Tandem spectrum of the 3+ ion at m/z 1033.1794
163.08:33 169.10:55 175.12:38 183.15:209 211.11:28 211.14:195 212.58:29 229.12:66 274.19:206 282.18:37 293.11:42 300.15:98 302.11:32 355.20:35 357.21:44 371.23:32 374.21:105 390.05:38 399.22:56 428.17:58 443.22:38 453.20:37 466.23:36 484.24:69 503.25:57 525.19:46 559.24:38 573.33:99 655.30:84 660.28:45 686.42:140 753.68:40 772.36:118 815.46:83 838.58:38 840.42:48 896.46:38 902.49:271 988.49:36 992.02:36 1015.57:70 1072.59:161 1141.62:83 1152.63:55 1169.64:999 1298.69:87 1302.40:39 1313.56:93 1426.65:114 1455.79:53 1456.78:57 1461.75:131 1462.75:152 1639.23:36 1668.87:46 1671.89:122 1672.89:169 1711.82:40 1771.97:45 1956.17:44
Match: IKDWNDPNTDNIPIYEPGLSEIVAEAR(+28.03) (0.70); or other (0.30)
Explained peaks:
183.15,int IP-CO
211.14,int IP
274.19,y2
293.11,int YE
300.15,int VAE
302.11,int DW
355.20,int PGLS
357.21,b3
374.21,int PIY
428.17,int DPNT
484.24,int PGLSE
503.25,int PIYE
573.33,y5
655.30,int PNTDNI
686.42,y6
772.36,b6
815.46,y7
902.49,y8
1015.57,y9
1072.59,y10
1169.64,y11
1298.69,y12
1313.56,b11
1426.65,b12
1461.75,y13
1462.75,y13 iso1
1671.89,y15
1672.89,y15 iso1

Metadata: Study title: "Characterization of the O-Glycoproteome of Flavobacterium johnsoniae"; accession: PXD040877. The sample is from Flavobacterium johnsoniae UW101. Experimental condition: strain: UW101; material: soluble fraction; extract: SDS-PAGE gel bands, trypsin digest. Proteins were cut into peptides with trypsin. The peptides were measured on Orbitrap Fusion Lumos.